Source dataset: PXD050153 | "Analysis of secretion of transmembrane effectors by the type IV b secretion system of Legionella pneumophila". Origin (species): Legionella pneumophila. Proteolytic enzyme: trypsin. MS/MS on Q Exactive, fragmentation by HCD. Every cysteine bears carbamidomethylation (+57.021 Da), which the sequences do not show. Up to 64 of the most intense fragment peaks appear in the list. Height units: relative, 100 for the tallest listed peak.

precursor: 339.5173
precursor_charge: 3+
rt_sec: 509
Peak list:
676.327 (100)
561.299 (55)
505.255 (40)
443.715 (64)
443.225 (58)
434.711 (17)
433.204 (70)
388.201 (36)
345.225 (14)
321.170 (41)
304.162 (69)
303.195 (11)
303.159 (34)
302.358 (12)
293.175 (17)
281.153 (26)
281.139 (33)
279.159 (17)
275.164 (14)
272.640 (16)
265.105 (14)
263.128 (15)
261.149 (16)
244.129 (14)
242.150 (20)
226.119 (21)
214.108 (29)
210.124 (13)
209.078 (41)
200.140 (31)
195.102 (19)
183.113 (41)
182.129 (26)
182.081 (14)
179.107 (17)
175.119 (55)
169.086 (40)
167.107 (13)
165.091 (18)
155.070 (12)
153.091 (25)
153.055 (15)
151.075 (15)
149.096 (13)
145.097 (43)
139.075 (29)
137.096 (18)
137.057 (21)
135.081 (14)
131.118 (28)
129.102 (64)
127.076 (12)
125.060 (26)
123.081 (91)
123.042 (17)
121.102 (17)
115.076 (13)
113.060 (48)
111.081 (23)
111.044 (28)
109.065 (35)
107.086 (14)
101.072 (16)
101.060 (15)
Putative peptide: IQVDKEER
Estimated probability: 0.99
Mods: none
Elemental formula: C42H73N13O16
Monoisotopic mass: 1015.5298 Da
Mass error: +0.2 ppm
Observed mass: 1015.530 Da
Peak annotations:
- Imm-Q, 101.07
- y(1), 175.12
- b(2), 242.15
- y(4)-NH3++, 272.64
- y(4)++, 281.15
- y(2), 304.16
- y(6)++, 388.20
- y(3), 433.20
- y(7)-H2O++, 443.23
- y(7)-NH3++, 443.72
- y(4), 561.30
- y(5), 676.33